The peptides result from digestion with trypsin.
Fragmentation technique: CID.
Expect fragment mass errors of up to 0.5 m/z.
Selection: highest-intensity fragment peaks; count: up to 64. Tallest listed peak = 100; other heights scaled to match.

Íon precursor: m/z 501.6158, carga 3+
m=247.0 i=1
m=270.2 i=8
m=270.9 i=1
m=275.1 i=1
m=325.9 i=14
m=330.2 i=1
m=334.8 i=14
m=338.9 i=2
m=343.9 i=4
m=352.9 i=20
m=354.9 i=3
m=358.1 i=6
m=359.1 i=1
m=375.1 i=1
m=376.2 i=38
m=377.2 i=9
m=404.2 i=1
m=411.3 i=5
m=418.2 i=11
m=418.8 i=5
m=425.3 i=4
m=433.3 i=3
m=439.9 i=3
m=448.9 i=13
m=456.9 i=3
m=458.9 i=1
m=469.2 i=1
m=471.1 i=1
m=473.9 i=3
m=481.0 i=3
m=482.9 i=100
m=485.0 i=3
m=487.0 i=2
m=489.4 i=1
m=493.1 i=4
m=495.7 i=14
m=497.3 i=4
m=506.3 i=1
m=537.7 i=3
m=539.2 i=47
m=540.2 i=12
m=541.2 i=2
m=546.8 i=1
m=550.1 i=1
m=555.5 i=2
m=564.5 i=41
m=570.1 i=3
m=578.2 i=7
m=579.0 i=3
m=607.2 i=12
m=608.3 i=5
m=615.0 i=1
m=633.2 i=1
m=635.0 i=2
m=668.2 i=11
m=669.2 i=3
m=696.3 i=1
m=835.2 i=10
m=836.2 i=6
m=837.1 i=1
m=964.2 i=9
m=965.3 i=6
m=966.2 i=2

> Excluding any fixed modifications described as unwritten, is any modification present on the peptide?
Yes. Mods: a TMT 6/10/11-plex tag on the N-terminus and a TMT 6/10/11-plex tag on K8.

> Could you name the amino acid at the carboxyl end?
K, that is, lysine.

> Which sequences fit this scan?
* (tmt)-IYTPMEYK(tmt) (firm, 98%)

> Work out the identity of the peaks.
- 270.2: y2^2
- 334.8: y3^2
- 352.9: b4^2
- 358.1: y1-H2O
- 359.1: y1-H2O 13C
- 376.2: y1
- 377.2: y1 13C
- 418.2: b5^2
- 448.9: y5^2
- 482.9: b6^2
- 495.7: p-H2O^3
- 539.2: y2
- 540.2: y2 13C
- 564.5: b7^2
- 607.2: b3
- 608.3: b3 13C
- 668.2: y3
- 669.2: y3 13C
- 835.2: b5
- 836.2: b5 13C
- 964.2: b6
- 965.3: b6 13C

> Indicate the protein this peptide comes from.
Isocitrate dehydrogenase [NAD] subunit, mitochondrial (Idh3b, Q91VA7), residues 114 to 121.

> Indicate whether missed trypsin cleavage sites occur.
None were missed.

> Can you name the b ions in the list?
b3, b4, b5, b6 and b7.